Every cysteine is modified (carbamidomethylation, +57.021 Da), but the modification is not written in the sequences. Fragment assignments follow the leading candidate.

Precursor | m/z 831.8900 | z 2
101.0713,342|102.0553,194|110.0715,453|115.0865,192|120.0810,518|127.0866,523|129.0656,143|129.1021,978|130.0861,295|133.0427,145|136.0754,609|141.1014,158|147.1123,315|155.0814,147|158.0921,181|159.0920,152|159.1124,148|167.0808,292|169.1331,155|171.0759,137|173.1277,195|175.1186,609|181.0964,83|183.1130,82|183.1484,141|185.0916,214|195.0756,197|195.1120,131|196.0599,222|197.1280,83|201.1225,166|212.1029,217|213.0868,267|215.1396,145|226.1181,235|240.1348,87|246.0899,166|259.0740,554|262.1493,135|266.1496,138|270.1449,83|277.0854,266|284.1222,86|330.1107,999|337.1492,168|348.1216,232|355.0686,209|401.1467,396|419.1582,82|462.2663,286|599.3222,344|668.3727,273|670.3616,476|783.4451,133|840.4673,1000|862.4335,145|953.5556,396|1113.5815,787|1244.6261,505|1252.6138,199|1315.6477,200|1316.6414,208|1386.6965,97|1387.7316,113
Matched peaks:
y1 +R 175.1186
y2 +S 262.1493
y4 +SL 462.2663
y5 +H 599.3222
y6 +A 670.3616
y7 +L 783.4451
y8 +G 840.4673
y9 +L 953.5556
y10 +C 1113.5815
y11 +M 1244.6261
y12 +A 1315.6477
y13 +A 1386.6965
b2 +EM[+15.9949] 277.0854
b3 +A 348.1216
b4 +A 419.1582
y1-NH3 158.0921
b2-CH4SO 213.0868
b2-H2O 259.0740
b3-CH4SO 284.1222
b3-H2O 330.1107
b4-H2O 401.1467
a1 102.0553
internal-SL-CO 173.1277
internal-SL-H2O 183.1130
internal-SL 201.1225
Imm-H 110.0715
Imm-C(cam) 133.0427
y12+i 1316.6414
ID: EM[+15.9949]AAMCLGLAHSLSR
Estimated probability: 99%
Mods: oxidation on M2; Formula: C67H115N21O22S3; Theoretical neutral mass: 1661.7688 Da; Matched intensity: 53%; Protein match: Nucleolar protein 58 (NOP58, Q9Y2X3); Residues: 134-148; Protein's organism: Homo sapiens; Observed mass: 1661.765 Da; Stretches of unproven order: E1-M2, S12-L13

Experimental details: The sample was taken from Homo sapiens. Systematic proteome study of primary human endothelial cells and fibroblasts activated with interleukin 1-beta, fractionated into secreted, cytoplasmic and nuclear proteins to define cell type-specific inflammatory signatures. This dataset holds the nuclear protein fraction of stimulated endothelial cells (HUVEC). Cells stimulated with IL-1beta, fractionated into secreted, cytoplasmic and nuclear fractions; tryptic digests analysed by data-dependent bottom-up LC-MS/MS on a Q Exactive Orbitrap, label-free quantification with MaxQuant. Cleavage enzyme: trypsin. Fragmentation was done with HCD.